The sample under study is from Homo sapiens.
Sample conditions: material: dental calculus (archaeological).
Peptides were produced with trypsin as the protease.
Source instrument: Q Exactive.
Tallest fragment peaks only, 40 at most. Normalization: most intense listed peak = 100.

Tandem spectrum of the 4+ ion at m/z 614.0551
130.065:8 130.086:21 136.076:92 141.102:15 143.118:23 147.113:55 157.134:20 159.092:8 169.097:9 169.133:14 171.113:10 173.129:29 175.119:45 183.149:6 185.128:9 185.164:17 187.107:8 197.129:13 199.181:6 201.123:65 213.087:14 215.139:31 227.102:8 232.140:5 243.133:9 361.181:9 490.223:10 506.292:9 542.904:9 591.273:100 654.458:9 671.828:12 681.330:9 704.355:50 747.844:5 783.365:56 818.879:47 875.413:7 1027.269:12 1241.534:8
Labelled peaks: 175.119 (y1 +R) | 232.140 (y2 +G) | 361.181 (y3 +E) | 490.223 (y4 +Q(deam)) | 591.273 (y5 +T) | 704.355 (y6 +L) | 1241.534 (b10) | 747.844 (b13²⁺ +PVG) | 783.365 (b14²⁺ +A) | 818.879 (b15²⁺ +A) | 875.413 (b16²⁺ +L) | 157.134 (internal AL-CO) | 169.133 (internal PV-CO) | 185.128 (internal AL) | 197.129 (internal PV) | 215.139 (internal LT) | 136.076 (imm. Y)
Putative IDs:
* KSAYC(cam)PYSHFPVGAALLTQ(deam)EGR, 0.90
Formula: C110H165N29O33S
Calculated mass: 2452.1845 Da
Error: +2.8 ppm
Matched intensity: 58%
Cleavages seen: 10 of 21
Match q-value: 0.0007
Organism: Homo sapiens
Precursor neutral mass: 2452.191 Da